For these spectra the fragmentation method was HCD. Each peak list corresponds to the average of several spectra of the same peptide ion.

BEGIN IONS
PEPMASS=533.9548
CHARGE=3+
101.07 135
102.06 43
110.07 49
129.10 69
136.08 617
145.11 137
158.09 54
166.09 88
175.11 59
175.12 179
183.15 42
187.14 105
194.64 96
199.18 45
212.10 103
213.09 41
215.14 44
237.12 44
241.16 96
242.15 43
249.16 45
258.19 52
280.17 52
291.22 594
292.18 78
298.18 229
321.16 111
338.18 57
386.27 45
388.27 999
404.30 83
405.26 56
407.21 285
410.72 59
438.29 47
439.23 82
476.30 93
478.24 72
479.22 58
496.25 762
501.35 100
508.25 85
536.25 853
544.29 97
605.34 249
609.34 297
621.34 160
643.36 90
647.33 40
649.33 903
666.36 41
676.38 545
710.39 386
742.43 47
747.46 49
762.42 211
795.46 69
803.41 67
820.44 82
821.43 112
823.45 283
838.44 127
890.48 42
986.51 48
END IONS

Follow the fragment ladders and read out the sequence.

The uncharged mass of the precursor at m/z 533.9548 (3+) is 1598.843 Da.

Starting from water plus a proton (19.018), the y series reads from the C-terminus:
y1 175.12: +156.10 = R
y2 338.18: +163.06 = Y
y3 439.23: +101.05 = T
y4 496.25: +57.02 = G
y5 609.34: +113.09 = L/I
y6 710.39: +101.05 = T
y7 838.44: +128.05 = Q
From: last y ion; to: whole peptide (MH+); difference: 761.41 = residues not identified by this step

b ladder (N-terminus first), start = proton (1.007):
b1 292.18: +291.17 = F with the terminal +144.10
b2 407.21: +115.03 = D
b3 536.25: +129.04 = E
b4 649.33: +113.08 = L/I
b5 762.42: +113.09 = L/I
b6 890.48: +128.06 = Q

matched_peptide = [iTRAQ4plex]-FDELLQTLGTYR; calculated_mass = 1598.843 Da. The masses do not tell L from I, so that choice is not read from the ladders.

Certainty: very strong
Fragment matches: b4 at 649.33, b3 at 536.25, y4 at 496.25, imm(Y) at 136.08, y6 at 710.39, y5 at 609.34, b2 at 407.21, b5 at 762.42, y1 at 175.12, a4 at 621.34, cleaved tag at 145.11, imm(Q) at 101.07, y7 at 838.44, y7-NH3 at 821.43, y2-NH3 at 321.16, TL-CO internal at 187.14, a3 at 508.25, y7-H2O at 820.44, y3 at 439.23, b1 at 292.18, y4-H2O at 478.24, y7-H2O++ at 410.72, y4-NH3 at 479.22, y2 at 338.18, y1-NH3 at 158.09, TL internal at 215.14, imm(E) at 102.06, LQ internal at 242.15, b6 at 890.48